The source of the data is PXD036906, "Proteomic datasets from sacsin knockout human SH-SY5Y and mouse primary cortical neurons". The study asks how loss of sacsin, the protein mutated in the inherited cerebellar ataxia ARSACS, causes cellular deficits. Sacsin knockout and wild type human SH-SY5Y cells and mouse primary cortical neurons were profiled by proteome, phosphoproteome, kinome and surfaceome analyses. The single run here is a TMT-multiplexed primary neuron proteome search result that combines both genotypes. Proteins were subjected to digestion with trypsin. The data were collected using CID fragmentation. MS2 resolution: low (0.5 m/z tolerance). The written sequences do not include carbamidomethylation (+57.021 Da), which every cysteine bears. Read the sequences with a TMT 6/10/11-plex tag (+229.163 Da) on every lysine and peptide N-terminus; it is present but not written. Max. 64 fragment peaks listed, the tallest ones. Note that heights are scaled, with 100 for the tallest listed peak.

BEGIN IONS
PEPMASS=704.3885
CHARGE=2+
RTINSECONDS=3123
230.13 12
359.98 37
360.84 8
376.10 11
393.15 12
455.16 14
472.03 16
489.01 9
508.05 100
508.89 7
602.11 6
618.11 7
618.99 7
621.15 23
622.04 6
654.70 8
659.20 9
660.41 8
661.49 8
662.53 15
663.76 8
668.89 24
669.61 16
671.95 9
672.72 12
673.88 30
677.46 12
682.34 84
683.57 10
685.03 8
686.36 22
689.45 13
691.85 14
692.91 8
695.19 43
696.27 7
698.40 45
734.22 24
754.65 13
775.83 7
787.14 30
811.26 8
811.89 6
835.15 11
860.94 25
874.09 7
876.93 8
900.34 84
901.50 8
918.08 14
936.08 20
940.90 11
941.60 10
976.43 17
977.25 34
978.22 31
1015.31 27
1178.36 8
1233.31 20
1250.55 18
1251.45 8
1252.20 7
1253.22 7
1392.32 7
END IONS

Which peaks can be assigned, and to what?
472.03 = y(4), 787.14 = y(7) +ITT, 900.34 = y(8) +I, 1015.31 = y(9) +D, 393.15 = b(1) +Y, 508.05 = b(2) +D, 621.15 = b(3) +I, 734.22 = b(4) +I, 835.15 = b(5) +T, 1233.31 = b(9), 695.19 = p-H2O++, 508.89 = b(2) 13C, 622.04 = b(3) 13C, 901.50 = y(8) 13C

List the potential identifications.
YDIITTPAER - 99%